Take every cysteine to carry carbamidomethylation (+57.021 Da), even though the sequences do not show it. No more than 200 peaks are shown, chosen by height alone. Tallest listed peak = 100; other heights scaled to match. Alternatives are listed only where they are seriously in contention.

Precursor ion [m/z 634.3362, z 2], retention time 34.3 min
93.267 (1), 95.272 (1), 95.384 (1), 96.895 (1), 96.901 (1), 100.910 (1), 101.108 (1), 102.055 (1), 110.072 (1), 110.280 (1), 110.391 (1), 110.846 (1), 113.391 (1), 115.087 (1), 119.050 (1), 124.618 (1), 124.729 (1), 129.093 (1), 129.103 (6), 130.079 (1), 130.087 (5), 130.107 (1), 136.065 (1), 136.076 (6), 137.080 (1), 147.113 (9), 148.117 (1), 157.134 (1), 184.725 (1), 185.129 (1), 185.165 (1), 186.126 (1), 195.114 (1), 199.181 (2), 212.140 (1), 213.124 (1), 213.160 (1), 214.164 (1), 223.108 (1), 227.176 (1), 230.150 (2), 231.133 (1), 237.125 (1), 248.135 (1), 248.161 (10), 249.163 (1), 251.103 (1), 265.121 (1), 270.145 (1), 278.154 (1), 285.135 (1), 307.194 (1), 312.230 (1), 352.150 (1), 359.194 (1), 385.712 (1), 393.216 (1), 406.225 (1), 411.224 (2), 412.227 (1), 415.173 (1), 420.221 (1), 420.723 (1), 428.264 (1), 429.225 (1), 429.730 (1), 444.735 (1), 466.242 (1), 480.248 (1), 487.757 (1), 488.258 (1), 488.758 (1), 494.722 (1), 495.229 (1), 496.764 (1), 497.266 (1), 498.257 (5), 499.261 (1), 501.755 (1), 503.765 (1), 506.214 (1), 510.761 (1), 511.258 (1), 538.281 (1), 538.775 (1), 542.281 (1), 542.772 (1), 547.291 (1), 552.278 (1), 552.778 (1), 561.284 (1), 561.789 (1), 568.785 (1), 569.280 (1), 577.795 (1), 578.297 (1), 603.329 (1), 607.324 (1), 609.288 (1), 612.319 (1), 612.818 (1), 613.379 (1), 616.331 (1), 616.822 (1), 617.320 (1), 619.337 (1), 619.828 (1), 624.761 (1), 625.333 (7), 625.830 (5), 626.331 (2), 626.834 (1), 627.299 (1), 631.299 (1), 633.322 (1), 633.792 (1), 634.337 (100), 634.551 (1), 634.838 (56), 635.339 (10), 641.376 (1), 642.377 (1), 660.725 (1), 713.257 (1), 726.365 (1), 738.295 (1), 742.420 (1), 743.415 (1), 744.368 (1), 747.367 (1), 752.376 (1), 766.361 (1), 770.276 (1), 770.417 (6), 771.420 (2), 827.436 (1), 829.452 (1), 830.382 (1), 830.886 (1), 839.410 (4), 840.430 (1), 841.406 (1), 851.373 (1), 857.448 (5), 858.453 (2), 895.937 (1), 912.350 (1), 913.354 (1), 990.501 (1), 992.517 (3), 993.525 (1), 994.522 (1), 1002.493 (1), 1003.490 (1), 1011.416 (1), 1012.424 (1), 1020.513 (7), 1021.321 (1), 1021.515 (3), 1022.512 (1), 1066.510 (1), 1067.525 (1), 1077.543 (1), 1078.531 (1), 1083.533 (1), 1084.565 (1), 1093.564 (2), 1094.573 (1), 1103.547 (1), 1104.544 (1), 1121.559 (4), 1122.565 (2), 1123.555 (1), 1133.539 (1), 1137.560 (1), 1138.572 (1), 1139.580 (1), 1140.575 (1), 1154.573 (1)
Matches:
1) LASRNVESYTK | 0.99
Mods: none | Molecular formula: C54H90N16O19 | Monoisotopic mass: 1266.6568 Da | Mass error: +0.8 ppm | Share of listed intensity explained: 89% | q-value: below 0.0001 | Taxon: Mus musculus | Observed mass: 1266.658 Da | Residues whose order the peaks leave open: S3-R4
Interpreted peaks:
101.108 immonium K
102.055 immonium E
129.103 y1-H2O
130.087 y1-NH3
130.107 y1-H2O+i
136.076 immonium Y
137.080 immonium Y+i
147.113 y1
148.117 y1+i
157.134 a2
185.129 b2
223.108 internal SY-CO
230.150 y2-H2O
231.133 y2-NH3
237.125 internal YT-CO
248.161 y2
249.163 y2+i
251.103 internal SY
265.121 internal YT
352.150 internal SYT
385.712 b7^2
393.216 y3-H2O
411.224 y3
412.227 y3+i
420.221 b8-H2O^2
420.723 b8-H2O^2+i
428.264 b4
429.225 b8^2
429.730 b8^2+i
480.248 y4-H2O
498.257 y4
499.261 internal RNVE
501.755 b9-H2O^2
510.761 b9^2
542.281 y9^2
552.278 b10-H2O^2
552.778 b10-H2O^2+i
561.284 b10^2
561.789 b10^2+i
568.785 y10-H2O^2
577.795 y10^2
578.297 y10^2+i
609.288 y5-H2O
613.379 a6
625.333 precursor-H2O^2
625.830 precursor-H2O^2+i
626.331 precursor-H2O^2+2i
626.834 precursor-H2O^2+3i
627.299 y5
634.337 precursor^2
634.838 precursor^2+i
635.339 precursor^2+2i
641.376 b6
642.377 b6+i
726.365 y6
742.420 a7
770.417 b7
771.420 b7+i
829.452 a8
840.430 b8-NH3
857.448 b8
858.453 b8+i
992.517 a9
993.525 a9+i
994.522 a9+2i
1002.493 b9-H2O
1003.490 b9-H2O+i
1020.513 b9
1021.515 b9+i
1022.512 b9+2i
1066.510 y9-NH3
1093.564 a10
1094.573 a10+i
1103.547 b10-H2O
1104.544 b10-H2O+i
1121.559 b10
1122.565 b10+i
1137.560 y10-NH3
1154.573 y10

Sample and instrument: The biological source of the sample is Mus musculus. Sample details: material: primary hepatocytes; genotype: liver-specific Cluh knockout. Cleaved with trypsin. Spectra from Q Exactive, fragmentation method HCD.